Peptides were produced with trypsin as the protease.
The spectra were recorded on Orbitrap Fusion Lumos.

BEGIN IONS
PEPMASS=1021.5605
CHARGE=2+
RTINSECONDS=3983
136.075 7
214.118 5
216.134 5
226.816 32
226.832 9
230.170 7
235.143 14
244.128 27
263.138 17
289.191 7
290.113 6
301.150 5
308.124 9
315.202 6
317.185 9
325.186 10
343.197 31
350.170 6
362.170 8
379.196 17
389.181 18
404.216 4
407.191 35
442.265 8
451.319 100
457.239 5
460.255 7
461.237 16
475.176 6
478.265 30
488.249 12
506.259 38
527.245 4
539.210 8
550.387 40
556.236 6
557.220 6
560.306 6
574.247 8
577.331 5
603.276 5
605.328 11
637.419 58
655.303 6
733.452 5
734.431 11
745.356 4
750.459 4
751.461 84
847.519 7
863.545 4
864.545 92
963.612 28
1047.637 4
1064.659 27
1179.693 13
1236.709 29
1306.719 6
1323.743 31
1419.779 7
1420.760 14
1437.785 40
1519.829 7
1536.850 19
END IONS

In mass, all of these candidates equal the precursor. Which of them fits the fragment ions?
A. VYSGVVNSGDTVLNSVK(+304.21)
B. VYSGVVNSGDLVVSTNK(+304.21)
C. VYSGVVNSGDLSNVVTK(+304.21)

A, namely VYSGVVNSGDTVLNSVK(+304.21). b and y ions with a match: 17 for A, 12 for B and 13 for C.

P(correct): 99%
Peaks accounted for: 451.32 = y1, 550.39 = y2, 637.42 = y3, 751.46 = y4, 864.55 = y5, 963.61 = y6, 1064.66 = y7, 1179.69 = y8, 1236.71 = y9, 1323.74 = y10, 1437.79 = y11, 1536.85 = y12, 263.14 = b2, 350.17 = b3, 407.19 = b4, 506.26 = b5, 605.33 = b6, 733.45 = y4-H2O, 734.43 = y4-NH3, 847.52 = y5-NH3, 1047.64 = y7-NH3, 1306.72 = y10-NH3, 1419.78 = y11-H2O, 1420.76 = y11-NH3, 1519.83 = y12-NH3, 389.18 = b4-H2O, 488.25 = b5-H2O, 235.14 = a2, 379.20 = a4, 478.27 = a5, 577.33 = a6, 214.12 = int VN, 244.13 = int SGV, 290.11 = int YSG-H2O, 301.15 = int VNS, 308.12 = int YSG, 343.20 = int SGVV, 136.08 = immonium Y